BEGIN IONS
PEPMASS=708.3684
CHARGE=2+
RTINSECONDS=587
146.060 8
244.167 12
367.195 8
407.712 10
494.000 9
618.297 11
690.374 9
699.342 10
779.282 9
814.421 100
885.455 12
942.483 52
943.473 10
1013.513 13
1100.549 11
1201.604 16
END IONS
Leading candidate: LTTSAGAPVSNNQR - very high
PTMs: none | Calculated monoisotopic mass: 1414.7165 Da | Source protein: catalase (Celly_3031, F0RDA6) | Precursor neutral mass: 1414.722 Da
Peak assignments:
- 618.297: y5
- 814.421: y7
- 407.712: y7²⁺
- 942.483: y9
- 1013.513: y10
- 1100.549: y11
- 1201.604: y12

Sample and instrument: Species listed for the study: Cellulophaga lytica and Pseudosulfitobacter pseudonitzschiae. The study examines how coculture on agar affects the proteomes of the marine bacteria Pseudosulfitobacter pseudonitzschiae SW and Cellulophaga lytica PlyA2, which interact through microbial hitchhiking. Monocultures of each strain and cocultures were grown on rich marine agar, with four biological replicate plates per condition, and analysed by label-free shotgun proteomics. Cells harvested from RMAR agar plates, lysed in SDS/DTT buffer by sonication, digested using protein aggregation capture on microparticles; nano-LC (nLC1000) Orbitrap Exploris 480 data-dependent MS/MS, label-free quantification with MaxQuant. The sample: material: cells from agar colonies; medium: RMAR agar (1.2% agar). Proteins were proteolysed with trypsin. Fragment spectra were generated by HCD and measured on Orbitrap Exploris 480.